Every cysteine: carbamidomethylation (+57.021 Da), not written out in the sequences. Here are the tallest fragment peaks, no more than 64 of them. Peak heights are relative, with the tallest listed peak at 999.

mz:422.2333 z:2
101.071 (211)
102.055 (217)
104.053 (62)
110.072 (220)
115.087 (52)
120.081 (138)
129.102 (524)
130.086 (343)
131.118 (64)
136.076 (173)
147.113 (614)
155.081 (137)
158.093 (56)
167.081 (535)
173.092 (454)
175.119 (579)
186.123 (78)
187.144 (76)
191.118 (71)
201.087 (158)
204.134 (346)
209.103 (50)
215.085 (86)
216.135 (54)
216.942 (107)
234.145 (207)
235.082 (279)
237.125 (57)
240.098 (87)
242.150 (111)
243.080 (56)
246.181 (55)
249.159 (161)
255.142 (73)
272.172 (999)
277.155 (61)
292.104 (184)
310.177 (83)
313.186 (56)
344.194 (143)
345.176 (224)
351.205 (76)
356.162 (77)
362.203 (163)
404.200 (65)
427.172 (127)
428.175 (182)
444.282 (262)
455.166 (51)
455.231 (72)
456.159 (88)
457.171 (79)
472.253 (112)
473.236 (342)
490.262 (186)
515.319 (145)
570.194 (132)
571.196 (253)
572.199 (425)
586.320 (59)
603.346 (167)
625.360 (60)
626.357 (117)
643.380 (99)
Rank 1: AEQAPTVK
How sure: 99%
Mods: none; Formula: C36H62N10O13; Theoretical neutral mass: 842.4498 Da; Bond coverage: 5 of 7; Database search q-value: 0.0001; Order taken from the database: A1-E2, P5-T6
Explained peaks: 101.071 = Q immonium | 102.055 = E immonium | 129.102 = y1-H2O | 130.086 = y1-NH3 | 147.113 = y1 | 173.092 = a2 | 201.087 = b2 | 246.181 = y2 | 249.159 = y5-H2O 2+ | 313.186 = y6-H2O 2+ | 444.282 = y4 | 515.319 = y5 | 625.360 = y6-H2O | 626.357 = y6-NH3 | 643.380 = y6

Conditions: This sample is of Homo sapiens origin. Recorded for this sample: material: brain tissue; clinical group: idiopathic Parkinson's disease. Enzymatic digestion was performed using trypsin. Instrument: Q Exactive HF; fragmentation: HCD.